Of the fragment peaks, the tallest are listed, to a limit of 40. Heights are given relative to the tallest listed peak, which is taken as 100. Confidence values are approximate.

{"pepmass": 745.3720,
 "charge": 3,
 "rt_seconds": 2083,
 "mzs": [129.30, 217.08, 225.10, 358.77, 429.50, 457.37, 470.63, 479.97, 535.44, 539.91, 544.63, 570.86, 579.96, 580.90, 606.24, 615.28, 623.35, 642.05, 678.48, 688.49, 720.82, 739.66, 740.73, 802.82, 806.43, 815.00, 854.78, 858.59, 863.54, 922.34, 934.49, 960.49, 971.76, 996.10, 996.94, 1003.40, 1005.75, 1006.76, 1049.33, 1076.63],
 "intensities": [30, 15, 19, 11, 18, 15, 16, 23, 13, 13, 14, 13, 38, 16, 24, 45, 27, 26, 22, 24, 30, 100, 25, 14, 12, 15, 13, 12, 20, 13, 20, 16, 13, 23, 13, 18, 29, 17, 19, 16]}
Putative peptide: HSDVALPHTEAAAAVSAETTAGK [near certain, 99%]
Calculated mass: 2233.0975 Da | Explained intensity: 54% | Backbone bonds with an ion: 10 of 22 | Order not fixed by the main ion series: D3-L6, P7-H8, E10-A11, V15-A17, E18-K23
Peak assignments: [(863.54, "y_9"), (934.49, "y_10 +A"), (1076.63, "y_12 +AA"), (1005.75, "y_21^2"), (1049.33, "y_22^2 +S"), (225.10, "b_2 +HS"), (623.35, "b_6"), (429.50, "b_8^2 +PH"), (479.97, "b_9^2 +T"), (579.96, "b_11^2 +EA"), (615.28, "b_12^2 +A"), (815.00, "b_17^2"), (570.86, "b_11-18^2"), (642.05, "b_13-18^2"), (971.76, "b_20-18^2"), (606.24, "y_6 or b_12-18^2"), (739.66, "p-18^3")]

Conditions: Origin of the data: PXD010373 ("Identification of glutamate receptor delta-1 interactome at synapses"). Origin (species): Mus musculus. Sample conditions: strain: Swiss; material: brain synaptic membrane fraction; time: postnatal day 15; extract: immunoprecipitation, on-bead tryptic digest. The peptides come from proteins digested with trypsin. Mass spectrometer Orbitrap Fusion Lumos, fragmentation HCD. The fragment scans are low resolution (about ±0.5 m/z).